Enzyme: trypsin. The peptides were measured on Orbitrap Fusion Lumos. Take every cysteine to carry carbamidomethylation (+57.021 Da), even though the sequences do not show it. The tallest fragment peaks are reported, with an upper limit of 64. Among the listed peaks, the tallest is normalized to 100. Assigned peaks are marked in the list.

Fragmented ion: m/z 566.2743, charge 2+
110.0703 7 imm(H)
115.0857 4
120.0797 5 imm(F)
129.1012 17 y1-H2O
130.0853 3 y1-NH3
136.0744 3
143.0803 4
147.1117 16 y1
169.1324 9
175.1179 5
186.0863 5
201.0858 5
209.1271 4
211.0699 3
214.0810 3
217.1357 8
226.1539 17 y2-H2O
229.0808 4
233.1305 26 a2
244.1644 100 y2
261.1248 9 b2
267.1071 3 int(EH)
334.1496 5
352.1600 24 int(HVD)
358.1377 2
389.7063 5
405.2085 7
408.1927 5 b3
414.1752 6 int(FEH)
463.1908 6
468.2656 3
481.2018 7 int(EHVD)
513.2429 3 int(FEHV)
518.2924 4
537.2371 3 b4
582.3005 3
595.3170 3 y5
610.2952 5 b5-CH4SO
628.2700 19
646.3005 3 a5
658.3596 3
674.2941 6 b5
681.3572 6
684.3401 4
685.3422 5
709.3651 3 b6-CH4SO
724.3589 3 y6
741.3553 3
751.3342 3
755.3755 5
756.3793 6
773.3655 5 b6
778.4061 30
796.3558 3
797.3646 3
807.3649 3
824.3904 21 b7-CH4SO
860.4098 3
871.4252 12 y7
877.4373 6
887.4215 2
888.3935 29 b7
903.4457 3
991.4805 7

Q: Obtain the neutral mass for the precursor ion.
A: Result 1130.534 Da; calc: (m/z − 1.00728) × 2.

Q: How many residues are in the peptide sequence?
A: Number of residues: 9.

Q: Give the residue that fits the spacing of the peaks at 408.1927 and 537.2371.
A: Taking the difference yields 129.0444, in agreement with glutamate (E), residue mass 129.0426.

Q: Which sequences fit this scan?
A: M[+15.9949]IFEHVDPK
Conf.: very strong